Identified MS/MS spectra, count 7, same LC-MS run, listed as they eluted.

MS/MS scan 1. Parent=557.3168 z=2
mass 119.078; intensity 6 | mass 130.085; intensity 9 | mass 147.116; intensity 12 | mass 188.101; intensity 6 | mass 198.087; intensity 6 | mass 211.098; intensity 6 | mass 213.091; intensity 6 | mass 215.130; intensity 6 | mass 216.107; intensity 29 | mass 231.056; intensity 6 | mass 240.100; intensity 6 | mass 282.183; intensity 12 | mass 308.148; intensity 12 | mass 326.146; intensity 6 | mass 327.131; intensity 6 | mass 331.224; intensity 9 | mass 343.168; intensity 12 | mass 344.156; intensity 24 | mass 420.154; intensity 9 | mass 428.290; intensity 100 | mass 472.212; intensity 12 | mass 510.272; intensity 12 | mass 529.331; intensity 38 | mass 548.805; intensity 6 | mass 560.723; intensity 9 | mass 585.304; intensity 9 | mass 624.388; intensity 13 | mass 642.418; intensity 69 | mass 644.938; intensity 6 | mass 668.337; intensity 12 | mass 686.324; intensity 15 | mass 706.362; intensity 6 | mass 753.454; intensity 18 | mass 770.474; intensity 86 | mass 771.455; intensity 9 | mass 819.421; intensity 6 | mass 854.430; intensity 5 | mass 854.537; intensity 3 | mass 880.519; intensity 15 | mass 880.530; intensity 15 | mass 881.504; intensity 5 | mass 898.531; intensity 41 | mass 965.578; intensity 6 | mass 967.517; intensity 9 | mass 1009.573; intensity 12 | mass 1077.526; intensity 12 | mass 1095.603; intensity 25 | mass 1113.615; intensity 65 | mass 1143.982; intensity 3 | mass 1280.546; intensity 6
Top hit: NTQQLTPAIK (prob. 99%)
Modified residues: none
Mass error: +0.1 ppm
Peak labels:
428.290: y4
770.474: y7
642.418: y6
1113.615: precursor
898.531: y8
529.331: y5
344.156: b3
753.454: y7-NH3
880.530: y8-H2O
668.337: b6-H2O
472.212: b4
130.085: y1-NH3
585.304: b5
967.517: b9
188.101: a2
198.087: b2-H2O
326.146: b3-H2O
327.131: b3-NH3
548.805: precursor-NH3++
881.504: y8-NH3
854.430: b8

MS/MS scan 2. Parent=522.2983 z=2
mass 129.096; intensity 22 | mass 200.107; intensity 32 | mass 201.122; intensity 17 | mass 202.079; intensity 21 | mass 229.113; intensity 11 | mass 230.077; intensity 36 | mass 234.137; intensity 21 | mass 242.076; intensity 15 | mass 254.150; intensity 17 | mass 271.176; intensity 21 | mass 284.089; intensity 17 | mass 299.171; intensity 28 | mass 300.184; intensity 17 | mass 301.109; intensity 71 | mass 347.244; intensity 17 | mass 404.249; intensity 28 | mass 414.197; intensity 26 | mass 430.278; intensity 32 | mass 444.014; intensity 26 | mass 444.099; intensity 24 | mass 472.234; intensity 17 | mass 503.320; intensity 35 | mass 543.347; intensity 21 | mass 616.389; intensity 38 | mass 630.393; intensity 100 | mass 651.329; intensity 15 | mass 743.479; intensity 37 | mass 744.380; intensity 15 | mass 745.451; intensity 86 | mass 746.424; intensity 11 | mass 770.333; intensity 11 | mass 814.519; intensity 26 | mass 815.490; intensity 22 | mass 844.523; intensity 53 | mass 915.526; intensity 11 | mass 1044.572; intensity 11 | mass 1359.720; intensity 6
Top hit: NDAISIIAAR (prob. 90%)
Modified residues: none
Mass error: +4.7 ppm
Source protein: Nebulin (NEB, A0A8C4F3W3)
Peak labels:
630.393: y6
301.109: b3
743.479: y7
230.077: b2
430.278: y4
814.519: y8
414.197: b4
202.079: a2
284.089: b3-NH3

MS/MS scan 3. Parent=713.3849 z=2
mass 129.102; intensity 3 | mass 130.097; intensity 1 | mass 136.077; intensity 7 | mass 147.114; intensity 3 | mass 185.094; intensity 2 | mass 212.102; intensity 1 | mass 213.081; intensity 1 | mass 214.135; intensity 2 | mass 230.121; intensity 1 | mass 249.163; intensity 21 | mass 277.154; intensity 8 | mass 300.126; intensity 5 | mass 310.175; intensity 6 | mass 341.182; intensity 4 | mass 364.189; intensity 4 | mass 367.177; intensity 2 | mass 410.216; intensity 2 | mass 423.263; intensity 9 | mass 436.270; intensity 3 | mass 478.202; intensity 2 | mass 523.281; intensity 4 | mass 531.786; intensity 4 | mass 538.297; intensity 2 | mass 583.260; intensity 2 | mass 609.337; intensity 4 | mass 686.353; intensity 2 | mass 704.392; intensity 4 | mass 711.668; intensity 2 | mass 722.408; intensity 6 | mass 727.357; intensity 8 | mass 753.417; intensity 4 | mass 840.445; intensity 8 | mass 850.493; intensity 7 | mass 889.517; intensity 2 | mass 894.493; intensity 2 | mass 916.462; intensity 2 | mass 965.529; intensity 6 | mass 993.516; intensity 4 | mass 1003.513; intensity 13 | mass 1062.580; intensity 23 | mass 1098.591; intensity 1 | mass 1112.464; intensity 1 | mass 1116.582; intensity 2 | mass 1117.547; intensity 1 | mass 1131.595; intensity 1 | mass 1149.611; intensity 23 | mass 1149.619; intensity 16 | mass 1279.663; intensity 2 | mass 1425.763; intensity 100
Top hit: YISPDKLADLYK (prob. 99%)
Modified residues: none
Mass error: +0.1 ppm
Source protein: phosphopyruvate hydratase (eno1a, A0A8C4I1K9)
Peak labels:
1425.763: precursor
1062.580: y9
1149.611: y10
249.163: a2
1003.513: b9
423.263: y3
277.154: b2
850.493: y7
136.077: Y immonium
722.408: y6
310.175: y2
965.529: y8
704.392: precursor-H2O++
523.281: y9-NH3++
531.786: y9++
341.182: PDK internal
364.189: b3
147.114: y1
129.102: y1-H2O
1279.663: b11
538.297: y4
1116.582: b10
185.094: SP internal
686.353: b6-H2O
1098.591: b10-H2O
1131.595: y10-H2O

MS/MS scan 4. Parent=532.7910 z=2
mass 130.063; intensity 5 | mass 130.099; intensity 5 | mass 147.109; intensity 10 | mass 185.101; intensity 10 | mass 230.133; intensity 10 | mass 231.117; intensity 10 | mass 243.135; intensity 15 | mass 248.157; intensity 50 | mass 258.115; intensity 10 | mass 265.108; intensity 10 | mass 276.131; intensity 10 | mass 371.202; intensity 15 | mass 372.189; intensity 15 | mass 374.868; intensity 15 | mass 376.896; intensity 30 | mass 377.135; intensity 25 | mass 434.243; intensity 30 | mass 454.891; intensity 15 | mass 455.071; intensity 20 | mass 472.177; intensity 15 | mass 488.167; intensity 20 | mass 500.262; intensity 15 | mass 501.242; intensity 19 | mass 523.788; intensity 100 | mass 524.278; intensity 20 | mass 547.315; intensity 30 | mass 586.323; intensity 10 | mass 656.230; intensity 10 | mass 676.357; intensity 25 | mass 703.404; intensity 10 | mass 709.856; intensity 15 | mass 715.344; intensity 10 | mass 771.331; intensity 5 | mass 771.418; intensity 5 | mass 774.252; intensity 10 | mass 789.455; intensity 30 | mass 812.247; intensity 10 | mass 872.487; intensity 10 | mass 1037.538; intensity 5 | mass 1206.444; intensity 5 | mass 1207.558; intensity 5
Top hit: QFLEIWTK (prob. 99%)
Modified residues: none
Mass error: -2.6 ppm
Peak labels:
523.788: precursor-H2O++
248.157: y2
547.315: y4
676.357: y5
524.278: precursor-NH3++
371.202: b3-H2O
372.189: b3-NH3
147.109: y1
276.131: b2

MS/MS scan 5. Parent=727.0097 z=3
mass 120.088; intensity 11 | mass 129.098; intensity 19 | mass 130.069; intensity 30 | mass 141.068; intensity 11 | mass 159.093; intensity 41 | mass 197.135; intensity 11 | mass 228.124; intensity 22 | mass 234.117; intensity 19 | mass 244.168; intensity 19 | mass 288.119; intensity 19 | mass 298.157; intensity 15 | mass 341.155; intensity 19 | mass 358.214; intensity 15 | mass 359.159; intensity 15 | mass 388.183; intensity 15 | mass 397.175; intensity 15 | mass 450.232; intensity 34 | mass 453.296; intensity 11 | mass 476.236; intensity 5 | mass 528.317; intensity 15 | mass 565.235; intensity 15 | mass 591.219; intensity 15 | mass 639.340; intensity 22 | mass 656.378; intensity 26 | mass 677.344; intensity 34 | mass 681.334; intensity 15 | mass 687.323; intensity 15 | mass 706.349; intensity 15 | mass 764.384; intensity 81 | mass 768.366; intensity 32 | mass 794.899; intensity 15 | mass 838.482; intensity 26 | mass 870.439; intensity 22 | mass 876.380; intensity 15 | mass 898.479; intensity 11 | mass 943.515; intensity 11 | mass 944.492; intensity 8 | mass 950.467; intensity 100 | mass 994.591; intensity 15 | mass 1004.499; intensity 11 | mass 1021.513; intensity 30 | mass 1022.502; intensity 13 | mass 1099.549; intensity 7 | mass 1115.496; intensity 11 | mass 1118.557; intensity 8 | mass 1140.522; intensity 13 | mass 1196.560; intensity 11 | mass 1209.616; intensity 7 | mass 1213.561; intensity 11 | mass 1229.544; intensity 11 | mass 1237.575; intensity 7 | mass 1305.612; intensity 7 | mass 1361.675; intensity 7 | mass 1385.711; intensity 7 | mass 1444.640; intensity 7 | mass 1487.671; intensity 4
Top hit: GETAMTINGPWAWSNIDTSK (prob. 90%)
Modified residues: none
Mass error: +1.0 ppm
Source protein: Maltose/maltodextrin-binding periplasmic protein (malE, P0AEX9)
Peak labels:
950.467: y8
764.384: y7
159.093: y3-H2O++
677.344: y6
450.232: y4
1021.513: y9
288.119: b3
341.155: b4-H2O
359.159: b4
681.334: y12++
794.899: y14++
1140.522: b11-H2O
1229.544: b12
1361.675: y12

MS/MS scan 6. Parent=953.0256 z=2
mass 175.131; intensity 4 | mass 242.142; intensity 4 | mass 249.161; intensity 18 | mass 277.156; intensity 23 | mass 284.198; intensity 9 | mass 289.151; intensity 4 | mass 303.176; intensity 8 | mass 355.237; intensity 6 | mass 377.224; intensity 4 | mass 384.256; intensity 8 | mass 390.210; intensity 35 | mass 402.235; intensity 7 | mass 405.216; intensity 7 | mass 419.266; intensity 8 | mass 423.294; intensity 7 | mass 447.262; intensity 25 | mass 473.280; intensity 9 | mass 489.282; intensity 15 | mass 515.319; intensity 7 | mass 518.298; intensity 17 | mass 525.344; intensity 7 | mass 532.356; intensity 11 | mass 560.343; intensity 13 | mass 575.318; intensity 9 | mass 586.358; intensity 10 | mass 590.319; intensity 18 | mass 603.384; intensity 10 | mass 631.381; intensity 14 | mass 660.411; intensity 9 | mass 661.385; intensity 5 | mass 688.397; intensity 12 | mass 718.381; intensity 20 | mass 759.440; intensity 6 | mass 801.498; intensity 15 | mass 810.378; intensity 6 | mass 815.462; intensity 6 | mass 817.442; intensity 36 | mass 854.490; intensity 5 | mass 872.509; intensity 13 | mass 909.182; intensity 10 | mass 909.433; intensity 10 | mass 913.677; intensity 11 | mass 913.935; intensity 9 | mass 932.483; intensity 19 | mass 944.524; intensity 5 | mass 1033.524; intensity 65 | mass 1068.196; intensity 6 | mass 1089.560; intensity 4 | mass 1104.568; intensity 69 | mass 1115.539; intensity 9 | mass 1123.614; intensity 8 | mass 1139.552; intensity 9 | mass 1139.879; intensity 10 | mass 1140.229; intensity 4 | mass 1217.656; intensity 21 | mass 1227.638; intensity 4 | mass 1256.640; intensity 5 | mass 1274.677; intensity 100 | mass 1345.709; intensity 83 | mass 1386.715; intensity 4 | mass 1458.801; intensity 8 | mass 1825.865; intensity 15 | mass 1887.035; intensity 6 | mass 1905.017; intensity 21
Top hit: LYIGLAGLATDVQTVSQR (prob. 99%)
Modified residues: none
Mass error: -0.0 ppm
Source protein: Proteasome subunit beta (psmb3, A0A8C4F1V1)
Peak labels:
1274.677: y12
1345.709: y13
1104.568: y10
1033.524: y9
817.442: y7
390.210: y3
447.262: b4
277.156: b2
1217.656: y11
718.381: y6
932.483: y8
590.319: y5
249.161: a2
801.498: b8
489.282: y4
631.381: b6
560.343: b5
872.509: b9
688.397: b7
603.384: a6
284.198: IGL internal
660.411: a7
303.176: y2
419.266: a4
1458.801: y14
355.237: IGLA internal
1256.640: y12-H2O
944.524: precursor-NH3++

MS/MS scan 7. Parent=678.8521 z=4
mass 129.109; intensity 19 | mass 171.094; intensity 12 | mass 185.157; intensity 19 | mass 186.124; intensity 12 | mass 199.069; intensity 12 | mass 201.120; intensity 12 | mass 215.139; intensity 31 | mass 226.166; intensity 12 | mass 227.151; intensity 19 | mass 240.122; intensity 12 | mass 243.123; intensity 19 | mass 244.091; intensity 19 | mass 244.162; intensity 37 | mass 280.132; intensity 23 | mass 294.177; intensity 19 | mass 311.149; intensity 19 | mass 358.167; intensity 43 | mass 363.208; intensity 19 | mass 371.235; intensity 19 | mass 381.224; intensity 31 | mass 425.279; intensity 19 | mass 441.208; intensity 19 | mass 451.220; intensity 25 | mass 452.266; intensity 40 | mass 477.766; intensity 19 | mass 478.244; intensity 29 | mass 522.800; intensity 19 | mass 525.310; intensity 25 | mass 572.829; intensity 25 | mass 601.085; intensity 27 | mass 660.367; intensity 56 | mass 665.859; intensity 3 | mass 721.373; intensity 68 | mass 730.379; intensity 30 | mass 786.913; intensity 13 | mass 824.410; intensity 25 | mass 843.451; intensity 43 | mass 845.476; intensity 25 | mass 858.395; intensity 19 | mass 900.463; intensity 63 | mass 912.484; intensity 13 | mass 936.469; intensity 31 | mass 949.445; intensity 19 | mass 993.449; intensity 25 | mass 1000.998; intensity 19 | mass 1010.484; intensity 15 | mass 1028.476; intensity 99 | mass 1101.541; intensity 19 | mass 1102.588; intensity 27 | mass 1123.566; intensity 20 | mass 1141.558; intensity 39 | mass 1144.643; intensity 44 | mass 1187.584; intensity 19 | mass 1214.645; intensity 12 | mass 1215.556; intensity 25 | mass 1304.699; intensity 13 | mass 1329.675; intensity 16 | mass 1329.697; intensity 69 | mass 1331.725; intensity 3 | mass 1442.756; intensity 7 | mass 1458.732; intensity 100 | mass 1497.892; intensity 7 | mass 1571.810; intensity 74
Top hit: LSVGLENEADIIEDLEQALHAAHPK (prob. 90%)
Modified residues: none
Mass error: +1.0 ppm
Source protein: Cystathionine gamma-lyase (cth, A0A8P4GIV2)
Peak labels:
1458.732: y13
1028.476: b10
1571.810: y14
1329.697: y12
900.463: y16++
660.367: y6
452.266: y4
1141.558: b11
244.162: y2
381.224: y3
824.410: b8-H2O
1123.566: b11-H2O
244.091: EN internal
1010.484: b10-H2O
201.120: b2
1214.645: y11

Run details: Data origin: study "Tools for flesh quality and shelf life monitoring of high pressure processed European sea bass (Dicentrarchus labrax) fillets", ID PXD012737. The sample analysed here came from Dicentrarchus labrax. Recorded for this sample: run type: pooled QC. Enzyme: trypsin. The instrument in this experiment was TripleTOF 5600.